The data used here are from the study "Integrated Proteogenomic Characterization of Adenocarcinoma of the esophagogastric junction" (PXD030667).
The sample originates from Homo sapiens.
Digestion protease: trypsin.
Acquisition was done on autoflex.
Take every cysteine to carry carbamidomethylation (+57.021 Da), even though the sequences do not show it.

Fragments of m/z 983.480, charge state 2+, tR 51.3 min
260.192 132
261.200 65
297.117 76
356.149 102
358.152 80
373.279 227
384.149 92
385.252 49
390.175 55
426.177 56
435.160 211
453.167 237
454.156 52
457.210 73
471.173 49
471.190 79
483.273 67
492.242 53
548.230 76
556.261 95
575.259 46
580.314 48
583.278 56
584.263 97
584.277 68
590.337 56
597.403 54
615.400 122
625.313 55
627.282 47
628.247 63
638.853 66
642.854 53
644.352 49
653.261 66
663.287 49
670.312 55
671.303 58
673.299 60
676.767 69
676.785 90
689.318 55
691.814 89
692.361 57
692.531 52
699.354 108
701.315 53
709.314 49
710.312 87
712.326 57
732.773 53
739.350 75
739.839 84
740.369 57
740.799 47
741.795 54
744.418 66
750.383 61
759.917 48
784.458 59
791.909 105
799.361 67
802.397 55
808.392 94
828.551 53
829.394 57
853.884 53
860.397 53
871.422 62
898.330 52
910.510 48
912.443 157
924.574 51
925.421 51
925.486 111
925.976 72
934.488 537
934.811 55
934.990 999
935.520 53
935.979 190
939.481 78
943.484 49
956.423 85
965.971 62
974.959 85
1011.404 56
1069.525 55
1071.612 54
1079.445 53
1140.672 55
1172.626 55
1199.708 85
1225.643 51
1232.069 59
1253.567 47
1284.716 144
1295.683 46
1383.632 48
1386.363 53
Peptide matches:
1. [Gln->pyro-Glu]-QQGSSLSGS[Phospho]KDNVELILK 0.85
2. [Gln->pyro-Glu]-QQGSSLS[Phospho]GSKDNVELILK 0.15
Modified residues: cyclisation to pyroglutamate on the N-terminus and phosphorylation on S9; Chemical formula: C80H137N22O33P; Calculated monoisotopic mass: 1964.9456 Da; Intensity explained: 42%; Backbone bonds with an ion: 9 of 17; Organism: Homo sapiens; Observed mass: 1964.945 Da
Peak identities (top candidate): y2 260.192; b3 297.117; y3 373.279; b4 384.149; b5-H2O 453.167; b5-NH3 454.156; b5 471.190; b6 584.263; y5-H2O 597.403; y5 615.400; b13-H3PO4^2+ 627.282; y12-H3PO4^2+ 642.854; b7 671.303; b14-H3PO4^2+ 691.814; b8-H2O 710.312; b14^2+ 740.799; y14^2+ 791.909; b16^2+ 853.884; b10-H3PO4 925.421; p-H3PO4^2+ 934.488; p-H3PO4^2+ M+1 934.990; p-NH3^2+ 974.959; y10-H3PO4 1140.672; b13-H3PO4 1253.567; y12-H3PO4 1284.716; y11 1295.683